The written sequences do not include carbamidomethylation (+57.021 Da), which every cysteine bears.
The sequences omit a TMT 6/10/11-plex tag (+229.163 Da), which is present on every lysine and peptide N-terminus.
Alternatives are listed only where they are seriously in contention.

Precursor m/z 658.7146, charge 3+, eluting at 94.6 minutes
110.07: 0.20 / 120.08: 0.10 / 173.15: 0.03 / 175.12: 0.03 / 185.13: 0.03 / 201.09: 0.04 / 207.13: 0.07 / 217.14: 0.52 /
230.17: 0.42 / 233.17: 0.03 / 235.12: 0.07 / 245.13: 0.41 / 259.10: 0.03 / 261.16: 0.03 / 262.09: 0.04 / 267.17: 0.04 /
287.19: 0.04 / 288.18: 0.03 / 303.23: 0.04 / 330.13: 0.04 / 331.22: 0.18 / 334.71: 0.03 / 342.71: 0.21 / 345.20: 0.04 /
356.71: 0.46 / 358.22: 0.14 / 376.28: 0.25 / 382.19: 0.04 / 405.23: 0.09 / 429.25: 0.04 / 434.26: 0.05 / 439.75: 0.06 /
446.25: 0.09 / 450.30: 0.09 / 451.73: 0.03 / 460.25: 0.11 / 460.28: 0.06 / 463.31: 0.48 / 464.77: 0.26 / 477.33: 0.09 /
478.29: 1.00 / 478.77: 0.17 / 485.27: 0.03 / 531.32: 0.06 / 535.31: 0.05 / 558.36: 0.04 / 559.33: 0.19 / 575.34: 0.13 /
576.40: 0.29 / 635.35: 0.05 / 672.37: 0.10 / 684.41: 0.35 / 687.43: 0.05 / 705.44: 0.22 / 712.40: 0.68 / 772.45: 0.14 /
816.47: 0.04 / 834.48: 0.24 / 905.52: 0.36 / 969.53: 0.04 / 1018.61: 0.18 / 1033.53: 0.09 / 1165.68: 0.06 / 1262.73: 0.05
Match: TFPHPFLAEEISK (99%)
Mods: only the fixed ones; Calculated monoisotopic mass: 1973.1028 Da; Explained intensity: 81%; Backbone bonds with an ion: 12 of 12; Protein match: Trimethylamine-N-oxide reductase (Cytochrome c) (Dhaf_4918, B8G0H6); Protein positions: 346-358
Ions assigned:
110.07: imm. H
120.08: imm. F
185.13: int LA
201.09: int AE
207.13: int PH-CO
217.14: int FP-CO
230.17: tag ion
233.17: int FL-CO
235.12: int PH
245.13: int FP
259.10: int EE
261.16: int FL
303.23: a1
330.13: int AEE
331.22: b1
356.71: b4^2+
358.22: int PFL
376.28: y1
382.19: int FPH
405.23: b5^2+
429.25: int PFLA
450.30: a2
460.28: b2-H2O
463.31: y2
478.29: b2
478.77: b6^2+
535.31: b7^2+
575.34: b3
576.40: y3
635.35: b9^2+
684.41: a4
687.43: y4-H2O
705.44: y4
712.40: b4
816.47: y5-H2O
834.48: y5
905.52: y6
1018.61: y7
1165.68: y8
1262.73: y9

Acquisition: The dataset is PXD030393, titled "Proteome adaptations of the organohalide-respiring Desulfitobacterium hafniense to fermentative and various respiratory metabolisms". The biological material was derived from Desulfitobacterium hafniense DCB-2. Recorded for this sample: strain: DCB-2; material: cells; extract: OFF-Gel peptide fraction; fraction: 05. Proteolysis: trypsin. These are HCD spectra acquired on Orbitrap Fusion Lumos.